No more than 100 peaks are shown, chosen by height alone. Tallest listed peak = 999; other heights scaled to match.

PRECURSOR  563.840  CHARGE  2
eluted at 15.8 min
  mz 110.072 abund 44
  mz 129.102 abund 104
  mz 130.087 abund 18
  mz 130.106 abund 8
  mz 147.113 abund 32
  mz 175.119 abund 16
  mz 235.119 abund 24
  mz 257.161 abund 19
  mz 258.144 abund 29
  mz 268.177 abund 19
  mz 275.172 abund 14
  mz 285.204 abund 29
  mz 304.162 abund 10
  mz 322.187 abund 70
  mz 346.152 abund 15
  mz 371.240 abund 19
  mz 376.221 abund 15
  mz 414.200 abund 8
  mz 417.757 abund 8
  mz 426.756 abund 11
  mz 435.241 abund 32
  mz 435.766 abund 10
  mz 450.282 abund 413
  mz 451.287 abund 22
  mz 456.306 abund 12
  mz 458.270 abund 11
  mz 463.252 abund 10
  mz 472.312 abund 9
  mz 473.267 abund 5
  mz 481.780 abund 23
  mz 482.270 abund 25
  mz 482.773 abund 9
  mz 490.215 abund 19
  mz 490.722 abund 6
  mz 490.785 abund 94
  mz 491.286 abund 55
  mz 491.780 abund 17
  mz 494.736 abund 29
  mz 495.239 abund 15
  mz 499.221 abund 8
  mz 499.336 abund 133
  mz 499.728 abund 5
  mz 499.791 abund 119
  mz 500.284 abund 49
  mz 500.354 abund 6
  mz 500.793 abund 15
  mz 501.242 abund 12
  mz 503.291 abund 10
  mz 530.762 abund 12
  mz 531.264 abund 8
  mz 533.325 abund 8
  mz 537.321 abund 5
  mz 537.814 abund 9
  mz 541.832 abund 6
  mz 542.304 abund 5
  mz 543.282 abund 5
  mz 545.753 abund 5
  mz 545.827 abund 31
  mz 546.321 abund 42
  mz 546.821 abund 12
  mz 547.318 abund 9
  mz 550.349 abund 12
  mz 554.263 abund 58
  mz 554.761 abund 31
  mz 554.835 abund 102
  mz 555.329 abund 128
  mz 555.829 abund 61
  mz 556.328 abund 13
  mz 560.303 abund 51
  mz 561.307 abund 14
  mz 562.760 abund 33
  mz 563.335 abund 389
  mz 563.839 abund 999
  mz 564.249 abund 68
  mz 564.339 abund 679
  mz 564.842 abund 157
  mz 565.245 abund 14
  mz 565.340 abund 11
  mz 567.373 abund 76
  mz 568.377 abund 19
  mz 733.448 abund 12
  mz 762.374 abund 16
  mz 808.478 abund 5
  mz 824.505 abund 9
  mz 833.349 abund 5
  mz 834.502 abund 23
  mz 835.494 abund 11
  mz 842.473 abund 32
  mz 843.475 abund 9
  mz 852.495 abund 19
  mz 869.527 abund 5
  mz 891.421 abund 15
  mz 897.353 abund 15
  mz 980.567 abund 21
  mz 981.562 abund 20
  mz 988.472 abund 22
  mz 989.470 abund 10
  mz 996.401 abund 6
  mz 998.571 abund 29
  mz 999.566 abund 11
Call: KRGPKPSTQK, firm
Mods: none
Molecular formula: C48H87N17O14
Intensity explained: 62%
Bonds covered: 7 of 9
From protein: SWI/SNF-related matrix-associated actin-dependent regulator of chromatin subfamily A member 5 (SMARCA5, O60264)
Neutral mass: 1125.665 Da
Order not shown by the fragments: G3-K5
Peak annotations: y1-H2O = 129.10; y1-NH3 = 130.09; y1-H2O M+1 = 130.11; y1 = 147.11; y2-H2O = 257.16; y2-NH3 = 258.14; b2-NH3 = 268.18; y2 = 275.17; b2 = 285.20; y3 = 376.22; internal PSTQ = 414.20; b8++ = 426.76; y4 = 463.25; b9-H2O++ = 481.78; b9-NH3++ = 482.27; b9-NH3++ M+1 = 482.77; b9++ = 490.79; b9++ M+1 = 491.29; y9++ = 499.79; y5-NH3 = 543.28; b5-NH3 = 550.35; precursor-H2O++ = 554.84; precursor-NH3++ = 555.33; precursor-NH3++ M+1 = 555.83; precursor-NH3++ M+2 = 556.33; y5 = 560.30; y5 M+1 = 561.31; precursor++ = 563.84; precursor++ M+1 = 564.34; precursor++ M+2 = 564.84; precursor++ M+3 = 565.34; b5 = 567.37; b5 M+1 = 568.38; b7-H2O = 733.45; b8-H2O = 834.50; y8 = 842.47; y8 M+1 = 843.48; b9 = 980.57; b9 M+1 = 981.56; y9 = 998.57; y9 M+1 = 999.57

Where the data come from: Organism of origin: Homo sapiens. Conditions of this sample: material: cell line; strain: SNU119. The proteins had been digested by trypsin. Method used for fragmentation: HCD.